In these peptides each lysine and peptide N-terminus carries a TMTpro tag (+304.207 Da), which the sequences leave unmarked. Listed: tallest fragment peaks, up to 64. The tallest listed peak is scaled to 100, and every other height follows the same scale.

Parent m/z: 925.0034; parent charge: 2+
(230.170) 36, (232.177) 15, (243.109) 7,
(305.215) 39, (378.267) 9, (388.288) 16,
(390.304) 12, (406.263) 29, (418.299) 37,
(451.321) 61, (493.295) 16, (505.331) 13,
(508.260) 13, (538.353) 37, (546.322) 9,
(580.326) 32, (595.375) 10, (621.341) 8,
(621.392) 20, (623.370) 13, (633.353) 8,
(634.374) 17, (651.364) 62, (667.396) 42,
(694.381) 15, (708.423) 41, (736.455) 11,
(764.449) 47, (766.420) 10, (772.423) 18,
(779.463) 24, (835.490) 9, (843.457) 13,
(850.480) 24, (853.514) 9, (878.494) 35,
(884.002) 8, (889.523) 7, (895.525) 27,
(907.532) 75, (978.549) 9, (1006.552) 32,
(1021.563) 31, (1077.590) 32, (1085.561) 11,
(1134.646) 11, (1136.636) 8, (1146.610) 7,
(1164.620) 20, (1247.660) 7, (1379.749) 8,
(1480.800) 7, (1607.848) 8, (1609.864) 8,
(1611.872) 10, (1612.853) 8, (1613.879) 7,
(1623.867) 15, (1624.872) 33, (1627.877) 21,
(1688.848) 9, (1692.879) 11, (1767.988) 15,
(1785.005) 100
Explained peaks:
* 451.321 = y(1)
* 538.353 = y(2)
* 772.423 = y(4)
* 843.457 = y(5)
* 1085.561 = y(7)
* 406.263 = b(1)
* 493.295 = b(2)
* 580.326 = b(3)
* 651.364 = b(4)
* 764.449 = b(5)
* 878.494 = b(6)
* 1006.552 = b(7)
* 1077.590 = b(8)
* 1164.620 = b(9)
* 621.392 = y(3)-CH4SO
* 708.423 = y(4)-CH4SO
* 779.463 = y(5)-CH4SO
* 1021.563 = y(7)-CH4SO
* 1134.646 = y(8)-CH4SO
* 1379.749 = y(11)-CH4SO
* 633.353 = b(4)-H2O
* 1146.610 = b(9)-H2O
* 1247.660 = b(10)-CH4SO
* 378.267 = a(1)
* 623.370 = a(4)
* 736.455 = a(5)
* 978.549 = a(7)
* 305.215 = tag ion
Putative IDs:
* TSSAINQASM[Oxidation]SK: confident, 99%
Theoretical neutral mass: 1847.9908 Da; Mass error: +0.8 ppm; Explained intensity: 50%; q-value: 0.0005

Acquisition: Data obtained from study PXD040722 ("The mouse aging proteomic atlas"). Material from Mus musculus was analysed. Recorded for this sample: strain: C57BL/6J; genotype: wild type; mixed in run: ages 6, 15, 24 and 30 months. Protease for the digest: trypsin. Recorded on Orbitrap Fusion Lumos.